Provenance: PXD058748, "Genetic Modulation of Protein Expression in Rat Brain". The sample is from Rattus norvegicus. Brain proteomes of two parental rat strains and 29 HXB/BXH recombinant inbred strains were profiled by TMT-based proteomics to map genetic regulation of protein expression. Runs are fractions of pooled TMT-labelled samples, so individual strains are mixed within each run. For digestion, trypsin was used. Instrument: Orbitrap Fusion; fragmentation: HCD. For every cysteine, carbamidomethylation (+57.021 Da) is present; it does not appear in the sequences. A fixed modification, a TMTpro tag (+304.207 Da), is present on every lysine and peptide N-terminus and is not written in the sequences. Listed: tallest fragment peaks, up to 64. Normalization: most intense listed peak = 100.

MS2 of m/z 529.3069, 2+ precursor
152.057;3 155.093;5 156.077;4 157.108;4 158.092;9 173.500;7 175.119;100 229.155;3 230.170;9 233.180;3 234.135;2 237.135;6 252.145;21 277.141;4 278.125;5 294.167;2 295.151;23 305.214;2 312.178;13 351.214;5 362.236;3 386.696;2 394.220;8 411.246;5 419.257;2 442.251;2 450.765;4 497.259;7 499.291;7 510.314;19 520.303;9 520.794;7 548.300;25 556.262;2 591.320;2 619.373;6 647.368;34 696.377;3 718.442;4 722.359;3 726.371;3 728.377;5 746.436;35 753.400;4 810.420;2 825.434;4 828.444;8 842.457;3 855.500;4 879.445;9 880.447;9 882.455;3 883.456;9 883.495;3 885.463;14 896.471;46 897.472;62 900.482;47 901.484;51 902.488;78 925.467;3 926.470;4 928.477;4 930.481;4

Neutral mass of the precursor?
The neutral mass is 1056.599 Da, from (m/z − 1.00728) × 2.

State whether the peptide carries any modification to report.
None.

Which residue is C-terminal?
R, that is, arginine.

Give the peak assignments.
y(1) (175.119) | y(2) (312.178) | y(3) (411.246) | y(4) (510.314) | y(6) (696.377) | b(1) (362.236) | b(2) (419.257) | b(3) (548.300) | b(4) (647.368) | b(5) (746.436) | b(6) (883.495) | b(6)^2 (442.251) | y(1)-H2O (157.108) | y(1)-NH3 (158.092) | y(2)-H2O (294.167) | y(2)-NH3 (295.151) | y(3)-NH3 (394.220) | a(4) (619.373) | a(5) (718.442) | a(6) (855.500) | prec-H2O^2 (520.303) | prec-NH3^2 (520.794) | cleaved tag (305.214)

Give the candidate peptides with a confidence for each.
- GGEVVHR	confident

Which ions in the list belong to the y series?
y1, y2, y3, y4 and y6.

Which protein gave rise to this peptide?
Protein phosphatase (Pptc7, A6J1A7), residues 169 to 175.

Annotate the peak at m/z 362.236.
At m/z 362.236 the ion is b(1), which denotes the first residue (G), charge 1+.